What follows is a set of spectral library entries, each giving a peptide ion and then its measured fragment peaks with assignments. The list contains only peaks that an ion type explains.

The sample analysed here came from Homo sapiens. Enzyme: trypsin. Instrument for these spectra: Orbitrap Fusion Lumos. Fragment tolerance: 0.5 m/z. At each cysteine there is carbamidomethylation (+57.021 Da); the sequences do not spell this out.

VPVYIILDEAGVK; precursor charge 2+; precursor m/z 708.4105
147.1=2178 "y1+"
169.0=6513 "a2+"
197.2=8122 "b2+"
296.2=3418 "b3+"
374.3=1594 "y4+"
431.3=2891 "a4+"
459.2=1916 "b4+"
503.3=2206 "y5+"
572.4=2114 "b5+"
618.3=2621 "y6+"
658.9=3769 "y12++"
685.4=2559 "b6+"
699.4=4045 "prec-H2O++"
731.4=5607 "y7+"
844.4=6694 "y8+"
845.4=2521 "y8+ M+1"
957.5=8319 "y9+"
958.5=3291 "y9+ M+1"
1102.6=2337 "y10-H2O+"
1103.5=2388 "y10-NH3+"
1120.6=10000 "y10+"
1121.5=5529 "y10+ M+1"
1219.7=3864 "y11+"
1220.6=1735 "y11+ M+1"
How sure: 99%

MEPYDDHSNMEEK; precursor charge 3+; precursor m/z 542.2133
136.1=2138 "Y immonium"
147.1=3343 "y1+"
233.1=8511 "a2+"
243.1=2915 "b2-H2O+"
258.1=2275 "y2-H2O+"
261.1=3426 "b2+"
276.1=3872 "y2+"
358.0=1785 "b3+"
376.2=1320 "b6++"
521.0=6596 "b4+"
634.3=3886 "y10++"
683.0=10000 "y11++"
737.2=2721 "y6+"
874.4=1781 "y7+"
1104.3=1743 "y9+"
How sure: 99%

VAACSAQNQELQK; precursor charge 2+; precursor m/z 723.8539
143.1=3659 "a2+"
147.1=3005 "y1+"
171.1=6714 "b2+"
242.1=3853 "b3+"
258.2=2415 "y2-NH3+"
275.1=2403 "y2+"
388.2=3062 "y3+"
514.2=2252 "y9-H2O++"
517.3=2022 "y4+"
603.4=2760 "y10++"
759.3=4802 "y6+"
760.4=2223 "y6+ M+1"
887.4=2568 "y7+"
958.4=7394 "y8+"
959.5=2788 "y8+ M+1"
1045.5=10000 "y9+"
1046.4=4554 "y9+ M+1"
1205.5=3322 "y10+"
1206.5=2311 "y10+ M+1"
1276.4=1981 "y11+"
How sure: 99%